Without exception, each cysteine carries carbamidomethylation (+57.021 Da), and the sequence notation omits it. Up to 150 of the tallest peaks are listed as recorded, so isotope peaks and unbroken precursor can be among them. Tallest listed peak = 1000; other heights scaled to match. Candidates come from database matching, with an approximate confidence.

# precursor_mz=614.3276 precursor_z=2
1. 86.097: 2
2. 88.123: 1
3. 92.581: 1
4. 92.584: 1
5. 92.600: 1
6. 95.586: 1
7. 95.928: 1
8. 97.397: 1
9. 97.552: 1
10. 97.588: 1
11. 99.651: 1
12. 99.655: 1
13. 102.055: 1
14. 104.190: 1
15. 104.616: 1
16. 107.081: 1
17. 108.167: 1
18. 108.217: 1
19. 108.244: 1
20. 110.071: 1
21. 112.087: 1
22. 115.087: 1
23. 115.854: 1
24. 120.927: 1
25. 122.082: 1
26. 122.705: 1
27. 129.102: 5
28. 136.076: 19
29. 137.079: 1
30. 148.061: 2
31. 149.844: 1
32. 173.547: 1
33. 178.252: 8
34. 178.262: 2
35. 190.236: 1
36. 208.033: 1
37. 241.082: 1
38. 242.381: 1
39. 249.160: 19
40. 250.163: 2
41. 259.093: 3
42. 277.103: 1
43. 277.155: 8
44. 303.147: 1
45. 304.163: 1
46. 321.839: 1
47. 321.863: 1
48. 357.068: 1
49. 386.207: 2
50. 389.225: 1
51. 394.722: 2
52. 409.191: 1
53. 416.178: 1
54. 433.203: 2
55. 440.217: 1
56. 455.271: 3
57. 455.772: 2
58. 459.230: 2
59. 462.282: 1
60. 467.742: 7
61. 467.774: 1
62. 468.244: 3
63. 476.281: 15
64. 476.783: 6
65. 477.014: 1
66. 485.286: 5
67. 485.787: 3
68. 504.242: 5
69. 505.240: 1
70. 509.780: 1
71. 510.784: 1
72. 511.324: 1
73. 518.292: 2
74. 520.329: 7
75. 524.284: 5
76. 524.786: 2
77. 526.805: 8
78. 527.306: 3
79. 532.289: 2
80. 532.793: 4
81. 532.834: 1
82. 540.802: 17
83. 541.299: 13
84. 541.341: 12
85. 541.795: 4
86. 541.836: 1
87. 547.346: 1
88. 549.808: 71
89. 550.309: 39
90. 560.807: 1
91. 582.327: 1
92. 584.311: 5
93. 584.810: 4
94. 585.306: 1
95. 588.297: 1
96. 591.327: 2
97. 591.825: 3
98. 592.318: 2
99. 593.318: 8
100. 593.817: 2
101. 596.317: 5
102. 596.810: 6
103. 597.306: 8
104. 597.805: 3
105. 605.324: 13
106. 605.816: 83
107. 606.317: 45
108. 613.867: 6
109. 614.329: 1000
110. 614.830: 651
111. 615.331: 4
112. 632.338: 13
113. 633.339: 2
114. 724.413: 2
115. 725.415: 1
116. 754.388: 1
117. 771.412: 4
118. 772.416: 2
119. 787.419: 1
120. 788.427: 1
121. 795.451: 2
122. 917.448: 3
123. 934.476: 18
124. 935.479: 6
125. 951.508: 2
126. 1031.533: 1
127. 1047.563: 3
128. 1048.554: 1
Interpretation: YLYRKAREE
Certainty: 0.99
Alternatives: n/a
Mods: none
Error: -0.1 ppm
Backbone bonds with an ion: 8 of 8
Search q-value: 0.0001
Observed mass: 1226.641 Da
Residues the ladder does not order: none
Identified fragments:
imm L/I 86.097
imm E 102.055
imm R-NH3 112.087
imm Y 136.076
imm Y 13C 137.079
y1 148.061
a2 249.160
a2 13C 250.163
y2-H2O 259.093
y2 277.103
b2 277.155
y6-NH3²⁺ 386.207
b6-H2O²⁺ 389.225
y6²⁺ 394.722
y3-NH3 416.178
y3 433.203
b3 440.217
y7-NH3²⁺ 467.742
y7-NH3²⁺ 13C 468.244
b7²⁺ 476.281
b7²⁺ 13C 476.783
KARE internal 485.286
y4 504.242
y8-NH3²⁺ 524.284
y8-NH3²⁺ 13C 524.786
b8-NH3²⁺ 532.289
y8²⁺ 532.793
b8²⁺ 540.802
b8²⁺ 13C 541.299
b4 596.317
prec-H2O²⁺ 605.324
prec-NH3²⁺ 605.816
prec-NH3²⁺ 13C 606.317
prec²⁺ 614.329
prec²⁺ 13C 614.830
prec²⁺ 13C2 615.331
y5 632.338
y5 13C 633.339
b5 724.413
b5 13C 725.415
y6-NH3 771.412
y6-NH3 13C 772.416
y6 788.427
b6 795.451
y7-NH3 934.476
y7-NH3 13C 935.479
y7 951.508
y8-NH3 1047.563

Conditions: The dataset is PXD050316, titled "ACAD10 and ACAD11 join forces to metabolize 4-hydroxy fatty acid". Organism: Homo sapiens. The sample: material: cell lysate affinity pull-down; extract: anti-HA pull-down. The digestion used Glu-C. Fragmentation by HCD; spectra measured on Orbitrap Fusion Lumos.